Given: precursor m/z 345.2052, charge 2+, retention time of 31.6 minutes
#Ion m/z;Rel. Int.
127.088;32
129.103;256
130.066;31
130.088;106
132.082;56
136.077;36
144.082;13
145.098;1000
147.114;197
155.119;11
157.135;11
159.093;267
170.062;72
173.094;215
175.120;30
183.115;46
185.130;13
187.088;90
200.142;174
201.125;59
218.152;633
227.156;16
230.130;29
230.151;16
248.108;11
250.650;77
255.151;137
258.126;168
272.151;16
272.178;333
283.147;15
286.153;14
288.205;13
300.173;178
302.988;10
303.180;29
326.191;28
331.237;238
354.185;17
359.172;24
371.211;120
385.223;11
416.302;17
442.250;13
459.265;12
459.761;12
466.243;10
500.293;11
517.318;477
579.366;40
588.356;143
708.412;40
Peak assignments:
147.114 y1 +K
218.152 y2 +A
331.237 y3 +I
517.318 y4 +W
588.356 y5 +A
173.094 b2 +TA
359.172 b3 +W
129.103 y1-H2O
130.088 y1-NH3
200.142 y2-H2O
201.125 y2-NH3
500.293 y4-NH3
250.650 y4-NH3²⁺
145.098 a2
157.135 internal-IA-CO
185.130 internal-IA
230.130 internal-AW-CO
258.126 internal-AW
272.178 internal-WI-CO
300.173 internal-WI
371.211 internal-AWI
442.250 internal-AWIA
159.093 Imm-W
Match: TAWIAK
How sure: 99%
Alternative assignments: nothing close
Molecular formula: C33H52N8O8 | Mass error: +7.3 ppm | Matched intensity: 84% | Protein's organism: Homo sapiens | Precursor neutral mass: 688.396 Da | Order not shown by the fragments: none

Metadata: The material is from Homo sapiens. Digestion: trypsin. MS2 fragmentation method: HCD.